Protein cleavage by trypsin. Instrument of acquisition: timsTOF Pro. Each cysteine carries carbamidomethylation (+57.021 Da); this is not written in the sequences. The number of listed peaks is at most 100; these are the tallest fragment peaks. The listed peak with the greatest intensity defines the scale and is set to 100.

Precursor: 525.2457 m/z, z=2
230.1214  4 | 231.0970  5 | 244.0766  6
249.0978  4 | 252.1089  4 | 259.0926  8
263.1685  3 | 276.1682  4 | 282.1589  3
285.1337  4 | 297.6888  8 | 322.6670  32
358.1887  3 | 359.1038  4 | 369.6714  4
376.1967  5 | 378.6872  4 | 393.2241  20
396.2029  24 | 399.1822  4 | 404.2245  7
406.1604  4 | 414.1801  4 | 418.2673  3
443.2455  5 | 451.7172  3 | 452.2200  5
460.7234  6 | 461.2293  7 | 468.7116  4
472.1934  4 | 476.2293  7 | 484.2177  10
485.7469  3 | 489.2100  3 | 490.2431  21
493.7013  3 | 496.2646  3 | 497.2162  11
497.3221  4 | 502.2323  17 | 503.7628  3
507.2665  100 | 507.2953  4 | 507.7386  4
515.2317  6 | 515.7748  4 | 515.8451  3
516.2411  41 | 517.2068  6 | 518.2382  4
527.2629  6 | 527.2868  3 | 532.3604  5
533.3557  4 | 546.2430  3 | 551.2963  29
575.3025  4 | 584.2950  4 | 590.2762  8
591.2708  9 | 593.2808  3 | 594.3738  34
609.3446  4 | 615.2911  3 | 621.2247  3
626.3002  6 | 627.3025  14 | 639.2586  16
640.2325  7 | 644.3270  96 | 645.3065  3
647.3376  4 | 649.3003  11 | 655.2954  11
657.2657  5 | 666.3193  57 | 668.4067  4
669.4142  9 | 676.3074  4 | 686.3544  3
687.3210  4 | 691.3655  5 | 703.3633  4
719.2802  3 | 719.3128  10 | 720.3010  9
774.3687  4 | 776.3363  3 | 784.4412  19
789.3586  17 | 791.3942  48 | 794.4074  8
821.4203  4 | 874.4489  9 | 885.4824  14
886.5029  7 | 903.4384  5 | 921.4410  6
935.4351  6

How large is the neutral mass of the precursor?
1048.477 Da; that is (m/z − 1.00728) times 2.

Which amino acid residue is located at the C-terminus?
Arginine, R.

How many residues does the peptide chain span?
8 residues.

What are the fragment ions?
393.22 (y3), 507.27 (y4), 644.33 (y5), 322.67 (y5^2), 791.39 (y6), 396.20 (y6^2), 460.72 (y7^2), 259.09 (b2), 406.16 (b3), 657.27 (b5), 376.20 (y3-17), 490.24 (y4-17), 627.30 (y5-17), 774.37 (y6-17), 451.72 (y7-18^2), 639.26 (b5-18), 640.23 (b5-17), 231.10 (a2), 516.24 (precursor-18^2), 252.11 (int(HN)), 285.13 (int(FH)), 414.18 (int(EFH)), 546.24 (int(FHNF)), 461.23 (y7^2 M+1)

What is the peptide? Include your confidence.
1. EEFHNFAR	firm, 99%

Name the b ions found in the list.
b2, b3 and b5.

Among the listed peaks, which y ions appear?
y3, y4, y5, y6 and y7.

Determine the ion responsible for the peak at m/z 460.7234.
m/z 460.7234 is y7^2: the last 7 residues (EFHNFAR), charge 2+.

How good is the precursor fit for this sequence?
theoretical_mz=525.2436; error=+4.0 ppm.